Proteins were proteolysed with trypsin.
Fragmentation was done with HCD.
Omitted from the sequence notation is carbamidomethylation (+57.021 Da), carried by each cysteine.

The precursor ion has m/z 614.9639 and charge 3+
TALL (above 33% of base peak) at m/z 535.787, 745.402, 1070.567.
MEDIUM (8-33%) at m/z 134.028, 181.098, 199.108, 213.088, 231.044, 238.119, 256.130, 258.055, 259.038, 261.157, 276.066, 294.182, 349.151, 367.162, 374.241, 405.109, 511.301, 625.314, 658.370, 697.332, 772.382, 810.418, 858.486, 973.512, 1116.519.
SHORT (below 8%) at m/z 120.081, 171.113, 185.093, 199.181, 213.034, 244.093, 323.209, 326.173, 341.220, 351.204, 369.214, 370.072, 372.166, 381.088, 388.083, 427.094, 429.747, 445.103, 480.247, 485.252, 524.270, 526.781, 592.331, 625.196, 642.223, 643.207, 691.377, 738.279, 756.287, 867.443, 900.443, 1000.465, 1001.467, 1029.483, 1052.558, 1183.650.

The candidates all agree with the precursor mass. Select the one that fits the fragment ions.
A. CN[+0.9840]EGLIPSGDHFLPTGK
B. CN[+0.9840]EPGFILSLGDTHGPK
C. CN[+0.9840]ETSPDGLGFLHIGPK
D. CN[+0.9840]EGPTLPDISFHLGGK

Option D, CN[+0.9840]EGPTLPDISFHLGGK. Number of matched b and y ions: 3 for A, 2 for B, 2 for C and 15 for D.

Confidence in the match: 99%
Identified fragments:
- y10+, 1070.57
- y10++, 535.79
- y7+, 745.40
- b2+, 276.07
- int PD, 213.09
- y8+, 858.49
- int GPT, 256.13
- y9+, 973.51
- int PT-H2O, 181.10
- y5+, 511.30
- b2-NH3+, 259.04
- y3+, 261.16
- int GPT-H2O, 238.12
- y6+, 658.37
- b2-H2O+, 258.06
- y4+, 374.24
- int PT, 199.11
- int PDISFH, 697.33
- b3+, 405.11
- y11++, 592.33
- y13++, 691.38
- int LG, 171.11
- y10-H2O+, 1052.56
- y8++, 429.75
- b3-NH3+, 388.08
- int LPD, 326.17
- int PTLPD, 524.27
- y11+, 1183.65
- immonium F, 120.08
- int PD-CO, 185.09
- int ISFH, 485.25
- b6-NH3+, 643.21
- int SFH, 372.17
- b4-NH3+, 445.10
- b7-NH3+, 756.29
- b6-H2O+, 642.22
- y10-H2O++, 526.78
- int GPTL, 369.21